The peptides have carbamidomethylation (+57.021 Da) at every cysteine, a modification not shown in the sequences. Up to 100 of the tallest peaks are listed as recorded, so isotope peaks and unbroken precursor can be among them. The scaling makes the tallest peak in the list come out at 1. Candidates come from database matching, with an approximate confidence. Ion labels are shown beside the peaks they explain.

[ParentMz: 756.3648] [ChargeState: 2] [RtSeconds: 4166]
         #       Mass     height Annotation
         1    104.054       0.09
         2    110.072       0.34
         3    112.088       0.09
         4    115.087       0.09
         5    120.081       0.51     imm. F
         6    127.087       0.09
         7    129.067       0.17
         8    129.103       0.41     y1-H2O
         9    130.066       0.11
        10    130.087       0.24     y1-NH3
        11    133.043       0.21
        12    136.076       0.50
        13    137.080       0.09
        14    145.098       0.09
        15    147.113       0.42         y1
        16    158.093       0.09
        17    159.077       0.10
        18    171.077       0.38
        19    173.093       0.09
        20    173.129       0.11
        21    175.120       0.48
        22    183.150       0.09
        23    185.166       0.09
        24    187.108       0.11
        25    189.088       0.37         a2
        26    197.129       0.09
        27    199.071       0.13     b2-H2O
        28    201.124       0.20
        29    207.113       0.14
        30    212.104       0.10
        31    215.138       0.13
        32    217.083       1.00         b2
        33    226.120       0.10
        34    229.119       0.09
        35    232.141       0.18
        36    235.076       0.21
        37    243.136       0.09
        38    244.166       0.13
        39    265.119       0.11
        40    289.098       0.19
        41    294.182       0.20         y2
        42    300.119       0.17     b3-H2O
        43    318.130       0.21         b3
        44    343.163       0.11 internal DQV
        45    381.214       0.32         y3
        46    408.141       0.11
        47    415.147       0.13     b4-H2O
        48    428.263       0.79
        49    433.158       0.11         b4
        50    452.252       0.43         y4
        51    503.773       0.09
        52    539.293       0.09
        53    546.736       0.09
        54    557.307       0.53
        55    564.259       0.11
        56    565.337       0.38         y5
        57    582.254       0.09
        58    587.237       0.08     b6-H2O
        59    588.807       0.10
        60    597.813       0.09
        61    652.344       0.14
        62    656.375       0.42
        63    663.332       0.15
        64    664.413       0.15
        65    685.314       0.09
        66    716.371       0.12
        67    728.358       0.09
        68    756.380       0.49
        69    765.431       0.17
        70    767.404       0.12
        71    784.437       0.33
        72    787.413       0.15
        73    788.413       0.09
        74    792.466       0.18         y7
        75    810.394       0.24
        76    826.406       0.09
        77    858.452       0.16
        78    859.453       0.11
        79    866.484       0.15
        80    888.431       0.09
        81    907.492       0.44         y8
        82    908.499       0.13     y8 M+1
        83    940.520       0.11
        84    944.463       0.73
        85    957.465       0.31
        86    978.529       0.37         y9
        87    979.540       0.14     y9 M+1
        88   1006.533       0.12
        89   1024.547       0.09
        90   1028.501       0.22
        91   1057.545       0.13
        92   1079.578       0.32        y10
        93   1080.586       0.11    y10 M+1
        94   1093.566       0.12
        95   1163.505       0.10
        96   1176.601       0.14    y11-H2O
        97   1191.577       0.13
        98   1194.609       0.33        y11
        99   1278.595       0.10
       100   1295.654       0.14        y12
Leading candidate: TDTDTADQVIASFK
Est. probability: 99%
Modifications: none; Elemental formula: C64H102N16O26; Error: -0.0 ppm; Bond coverage: 11 of 13; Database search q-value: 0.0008; From protein: Alpha-actinin-4 (ACTN4, O43707); Protein's organism: Homo sapiens; Neutral mass: 1510.715 Da; Peptide ends: one end was not made by the enzyme

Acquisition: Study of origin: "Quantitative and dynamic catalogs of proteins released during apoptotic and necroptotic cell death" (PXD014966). The sample derives from Homo sapiens. Recorded for this sample: time: 3 h; method: label-free. The sample was digested using trypsin. Fragment ions were generated by HCD.